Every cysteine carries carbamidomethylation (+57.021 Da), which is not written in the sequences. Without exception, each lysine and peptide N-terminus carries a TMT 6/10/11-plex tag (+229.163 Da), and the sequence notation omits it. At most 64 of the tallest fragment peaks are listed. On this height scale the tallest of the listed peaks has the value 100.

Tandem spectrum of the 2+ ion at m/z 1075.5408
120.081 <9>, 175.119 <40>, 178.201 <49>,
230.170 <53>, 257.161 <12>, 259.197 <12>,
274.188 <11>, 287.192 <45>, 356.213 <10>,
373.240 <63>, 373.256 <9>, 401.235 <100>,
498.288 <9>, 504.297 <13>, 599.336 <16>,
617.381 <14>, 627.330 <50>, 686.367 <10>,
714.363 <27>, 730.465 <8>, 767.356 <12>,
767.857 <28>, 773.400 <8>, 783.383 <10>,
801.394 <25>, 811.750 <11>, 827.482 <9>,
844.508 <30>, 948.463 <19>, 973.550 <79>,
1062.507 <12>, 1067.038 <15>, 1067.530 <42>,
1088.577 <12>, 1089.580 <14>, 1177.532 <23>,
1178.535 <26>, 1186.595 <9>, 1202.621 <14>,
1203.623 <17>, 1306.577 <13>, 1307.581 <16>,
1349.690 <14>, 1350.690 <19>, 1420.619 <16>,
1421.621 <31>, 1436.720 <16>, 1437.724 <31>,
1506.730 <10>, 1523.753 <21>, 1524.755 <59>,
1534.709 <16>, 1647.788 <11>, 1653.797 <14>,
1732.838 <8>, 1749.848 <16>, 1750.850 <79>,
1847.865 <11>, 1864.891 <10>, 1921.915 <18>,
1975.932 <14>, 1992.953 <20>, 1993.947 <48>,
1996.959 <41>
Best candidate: GNPESSFNDENLLMVVR
Assignment confidence: 0.99
Formula: C89[13C]4H149N24[15N]O31S
Calculated mass: 2149.0677 Da
Error: -0.3 ppm
Share of listed intensity explained: 63%
Backbone bonds with an ion: 16 of 16
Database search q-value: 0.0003
Source protein: Cytochrome P450 2D9 (Cyp2d9, P11714)
Residues: 287-303
Protein's organism: Mus musculus
Fragment matches: {"b2": 401.235, "y8": 973.550, "a2": 373.240, "tag ion": 230.170, "b4": 627.330, "b1": 287.192, "y1": 175.119, "y7": 844.508, "b5": 714.363, "b9 isotope": 1178.535, "b6": 801.394, "b9": 1177.532, "y13": 1523.753, "y11 isotope": 1350.690, "b7": 948.463, "y10 isotope": 1203.623, "a4": 599.336, "y12": 1436.720, "b11": 1420.619, "b10 isotope": 1307.581, "y15": 1749.848, "precursor-NH3++": 1067.038, "y5": 617.381, "y9 isotope": 1089.580, "y10": 1202.621, "y11": 1349.690, "b10": 1306.577, "y4": 504.297, "a1": 259.197, "y2-NH3": 257.161, "b8": 1062.507, "y9": 1088.577, "y2": 274.188, "y13-NH3": 1506.730, "b6-H2O": 783.383, "a5": 686.367, "y3": 373.256, "imm F": 120.081, "b3": 498.288, "y7-NH3": 827.482, "y6": 730.465, "a6": 773.400}

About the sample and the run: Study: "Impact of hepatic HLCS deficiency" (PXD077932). organism=Mus musculus. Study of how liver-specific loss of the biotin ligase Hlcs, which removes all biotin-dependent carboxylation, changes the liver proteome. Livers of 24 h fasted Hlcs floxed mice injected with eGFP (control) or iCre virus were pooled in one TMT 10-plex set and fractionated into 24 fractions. Sample conditions: run type: fraction series; material: liver; genotype: Hlcs floxed; time: 24 h fasted; tmt mix: eGFP-injected control and iCre-injected Hlcs liver knockout; fraction: 16. Proteins were digested with trypsin. Spectra from Orbitrap Fusion Lumos, fragmentation method HCD.